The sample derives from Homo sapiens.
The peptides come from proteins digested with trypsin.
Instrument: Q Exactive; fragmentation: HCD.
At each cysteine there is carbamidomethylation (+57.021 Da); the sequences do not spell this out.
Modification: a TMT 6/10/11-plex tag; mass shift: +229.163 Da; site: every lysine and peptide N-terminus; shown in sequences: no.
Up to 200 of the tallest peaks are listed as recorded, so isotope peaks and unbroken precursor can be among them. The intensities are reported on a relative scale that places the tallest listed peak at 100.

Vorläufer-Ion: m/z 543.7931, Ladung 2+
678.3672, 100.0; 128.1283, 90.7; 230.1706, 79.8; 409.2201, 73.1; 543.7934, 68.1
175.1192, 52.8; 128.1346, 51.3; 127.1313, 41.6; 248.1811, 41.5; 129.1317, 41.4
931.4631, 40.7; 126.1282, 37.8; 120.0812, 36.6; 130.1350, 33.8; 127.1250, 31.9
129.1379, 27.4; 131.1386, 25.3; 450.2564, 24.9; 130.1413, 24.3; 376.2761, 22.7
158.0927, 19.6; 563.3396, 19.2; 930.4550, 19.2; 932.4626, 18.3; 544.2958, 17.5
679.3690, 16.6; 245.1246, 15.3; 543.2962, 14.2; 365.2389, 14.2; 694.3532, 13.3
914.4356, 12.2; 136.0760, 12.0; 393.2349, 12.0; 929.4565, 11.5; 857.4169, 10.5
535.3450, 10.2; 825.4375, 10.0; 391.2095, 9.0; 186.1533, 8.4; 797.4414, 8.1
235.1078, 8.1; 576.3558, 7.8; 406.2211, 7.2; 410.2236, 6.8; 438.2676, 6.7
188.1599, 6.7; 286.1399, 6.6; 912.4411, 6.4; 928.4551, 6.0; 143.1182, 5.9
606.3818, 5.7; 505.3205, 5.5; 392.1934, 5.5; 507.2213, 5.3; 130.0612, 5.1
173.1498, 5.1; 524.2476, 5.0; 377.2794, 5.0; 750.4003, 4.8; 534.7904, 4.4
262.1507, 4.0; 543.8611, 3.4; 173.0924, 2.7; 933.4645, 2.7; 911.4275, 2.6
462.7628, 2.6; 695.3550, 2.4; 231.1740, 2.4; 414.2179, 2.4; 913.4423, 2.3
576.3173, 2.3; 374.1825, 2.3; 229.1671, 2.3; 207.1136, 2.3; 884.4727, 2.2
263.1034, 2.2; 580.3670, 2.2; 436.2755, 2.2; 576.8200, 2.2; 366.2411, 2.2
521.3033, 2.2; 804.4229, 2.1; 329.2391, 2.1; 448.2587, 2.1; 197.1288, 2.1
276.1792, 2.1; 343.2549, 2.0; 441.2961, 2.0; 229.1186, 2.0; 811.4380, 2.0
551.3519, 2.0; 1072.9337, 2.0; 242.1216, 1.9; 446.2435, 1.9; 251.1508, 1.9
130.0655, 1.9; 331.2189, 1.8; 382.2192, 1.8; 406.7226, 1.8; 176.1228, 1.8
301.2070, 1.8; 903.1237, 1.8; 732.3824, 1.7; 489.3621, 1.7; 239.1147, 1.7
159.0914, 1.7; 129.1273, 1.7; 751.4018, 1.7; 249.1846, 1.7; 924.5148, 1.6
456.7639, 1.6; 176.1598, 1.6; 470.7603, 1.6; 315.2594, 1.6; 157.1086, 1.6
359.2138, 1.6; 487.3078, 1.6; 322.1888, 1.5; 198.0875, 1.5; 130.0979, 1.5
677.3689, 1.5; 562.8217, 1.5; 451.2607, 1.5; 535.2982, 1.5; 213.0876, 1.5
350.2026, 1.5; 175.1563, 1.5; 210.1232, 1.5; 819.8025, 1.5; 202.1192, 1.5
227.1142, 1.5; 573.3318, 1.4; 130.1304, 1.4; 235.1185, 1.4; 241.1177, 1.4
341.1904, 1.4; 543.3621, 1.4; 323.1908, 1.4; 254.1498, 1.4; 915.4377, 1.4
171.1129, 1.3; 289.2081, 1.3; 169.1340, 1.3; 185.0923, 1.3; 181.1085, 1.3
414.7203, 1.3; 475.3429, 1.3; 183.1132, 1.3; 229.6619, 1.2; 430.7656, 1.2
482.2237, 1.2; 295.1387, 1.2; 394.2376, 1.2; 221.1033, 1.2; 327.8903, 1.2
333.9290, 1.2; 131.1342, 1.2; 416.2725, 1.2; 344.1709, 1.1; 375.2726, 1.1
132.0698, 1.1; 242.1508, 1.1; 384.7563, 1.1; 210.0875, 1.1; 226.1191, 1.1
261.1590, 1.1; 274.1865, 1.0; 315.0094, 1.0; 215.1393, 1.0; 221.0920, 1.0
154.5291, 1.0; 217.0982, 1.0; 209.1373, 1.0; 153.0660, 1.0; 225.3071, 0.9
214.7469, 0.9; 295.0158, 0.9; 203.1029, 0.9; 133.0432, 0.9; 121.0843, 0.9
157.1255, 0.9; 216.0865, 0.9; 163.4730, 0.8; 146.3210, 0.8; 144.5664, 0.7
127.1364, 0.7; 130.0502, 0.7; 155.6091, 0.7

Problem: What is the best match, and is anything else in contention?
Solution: YGIDFSR (secure)

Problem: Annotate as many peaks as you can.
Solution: F immonium at 120.08; F immonium isotope at 121.08; reporter ion at 126.13; reporter ion at 127.13; reporter ion at 127.13; reporter ion at 127.14; reporter ion at 128.13; reporter ion at 128.13; reporter ion at 129.13; reporter ion at 129.13; reporter ion at 129.14; reporter ion at 130.13; reporter ion at 130.14; reporter ion at 130.14; reporter ion at 131.13; reporter ion at 131.14; Y immonium at 136.08; GI-CO internal at 143.12; y1-H2O at 157.11; y1-NH3 at 158.09; GI internal at 171.11; y1 at 175.12; y1 isotope at 176.12; FS-CO internal at 207.11; FS-H2O internal at 217.10; ID internal at 229.12; cleaved tag at 230.17; cleaved tag isotope at 231.17; FS internal at 235.11; y2-NH3 at 245.12; y2 at 262.15; DF internal at 263.10; GID internal at 286.14; a1 at 365.24; a1 isotope at 366.24; y3-H2O at 391.21; y3-NH3 at 392.19; b1 at 393.23; b1 isotope at 394.24; y3 at 409.22; y3 isotope at 410.22; b2 at 450.26; b2 isotope at 451.26; y4-NH3 at 507.22; y4 at 524.25; p-H2O++ at 534.79; a3 at 535.35; p++ at 543.79; p++ isotope at 544.30; b3 at 563.34; b4 at 678.37; b4 isotope at 679.37; y6 at 694.35; y6 isotope at 695.36; a5 at 797.44; b5 at 825.44

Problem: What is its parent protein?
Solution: Protein Wnt-7b (WNT7B, P56706), residues 158 to 164.

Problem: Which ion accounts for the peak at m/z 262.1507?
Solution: The signal at m/z 262.1507 corresponds to y2, namely the last 2 residues (SR), charge 1+.